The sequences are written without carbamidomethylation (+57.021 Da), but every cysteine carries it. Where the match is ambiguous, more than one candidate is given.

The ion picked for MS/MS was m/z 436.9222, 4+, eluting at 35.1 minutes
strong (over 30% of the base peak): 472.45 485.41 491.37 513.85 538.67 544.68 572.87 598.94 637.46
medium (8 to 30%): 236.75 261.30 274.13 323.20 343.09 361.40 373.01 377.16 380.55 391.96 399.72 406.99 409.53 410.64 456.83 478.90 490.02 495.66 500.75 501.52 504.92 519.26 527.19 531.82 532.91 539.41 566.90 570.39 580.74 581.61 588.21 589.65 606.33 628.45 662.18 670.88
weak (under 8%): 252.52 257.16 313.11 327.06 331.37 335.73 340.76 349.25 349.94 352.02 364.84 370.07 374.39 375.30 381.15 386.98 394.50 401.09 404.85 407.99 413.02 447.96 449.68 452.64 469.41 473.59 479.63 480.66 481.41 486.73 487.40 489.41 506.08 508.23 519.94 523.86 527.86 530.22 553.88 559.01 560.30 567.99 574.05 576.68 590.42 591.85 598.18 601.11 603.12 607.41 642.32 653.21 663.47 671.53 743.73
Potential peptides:
* LCMGSGLNLCEPNNK and a calcium ion in place of two protons (+37.947 Da), position not fixed by the fragments 90%
Neutral mass: 1743.660 Da
Fragment matches:
mz,ion
513.85,y8^2
637.46,b11^2
472.45,y4
598.94,y10^2
570.39,y9^2
670.88,y12^2
606.33,b6
274.13,b2
456.83,y7^2
588.21,b6-H2O
261.30,y2
377.16,a3
375.30,y3
473.59,y4 isotope
607.41,b6 isotope

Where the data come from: Species: Homo sapiens. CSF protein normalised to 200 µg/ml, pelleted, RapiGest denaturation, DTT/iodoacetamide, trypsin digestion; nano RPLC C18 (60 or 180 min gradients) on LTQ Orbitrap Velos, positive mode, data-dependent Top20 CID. Sample details: material: cerebrospinal fluid; clinical group: pneumococcal meningitis; time: hospital admission, before antibiotics. Digestion enzyme: trypsin. Ion dissociation was performed by CID. The fragment scans are low resolution (about ±0.5 m/z).